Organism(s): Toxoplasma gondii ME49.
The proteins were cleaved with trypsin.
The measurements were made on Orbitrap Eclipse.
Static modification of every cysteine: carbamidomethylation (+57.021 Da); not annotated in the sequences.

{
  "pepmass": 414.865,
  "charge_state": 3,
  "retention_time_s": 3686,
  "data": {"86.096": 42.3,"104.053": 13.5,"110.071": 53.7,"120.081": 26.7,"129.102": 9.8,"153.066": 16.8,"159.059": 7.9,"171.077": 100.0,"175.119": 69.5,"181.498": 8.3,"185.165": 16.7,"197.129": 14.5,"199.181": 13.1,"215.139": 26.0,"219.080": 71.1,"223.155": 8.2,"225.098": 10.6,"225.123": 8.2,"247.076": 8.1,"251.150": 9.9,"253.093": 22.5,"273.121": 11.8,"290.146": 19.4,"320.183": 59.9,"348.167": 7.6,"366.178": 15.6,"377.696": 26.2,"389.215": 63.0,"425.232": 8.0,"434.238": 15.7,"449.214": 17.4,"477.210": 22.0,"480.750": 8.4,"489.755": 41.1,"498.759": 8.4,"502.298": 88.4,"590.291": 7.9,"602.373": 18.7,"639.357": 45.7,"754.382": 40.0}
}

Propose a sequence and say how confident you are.
DMELDHLVDR
How sure: 99%

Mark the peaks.
86.096 → immonium L/I
104.053 → immonium M
110.071 → immonium H
175.119 → y1
219.080 → a2
223.155 → int. HL-CO
225.098 → int. DH-CO
247.076 → b2
251.150 → int. HL
253.093 → int. DH
273.121 → y2-NH3
290.146 → y2
320.183 → y5^2+
366.178 → int. LDH
377.696 → y6^2+
389.215 → y3
425.232 → y7-H2O^2+
434.238 → y7^2+
489.755 → y8-H2O^2+
498.759 → y8^2+
502.298 → y4
639.357 → y5
754.382 → y6

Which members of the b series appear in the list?
b2.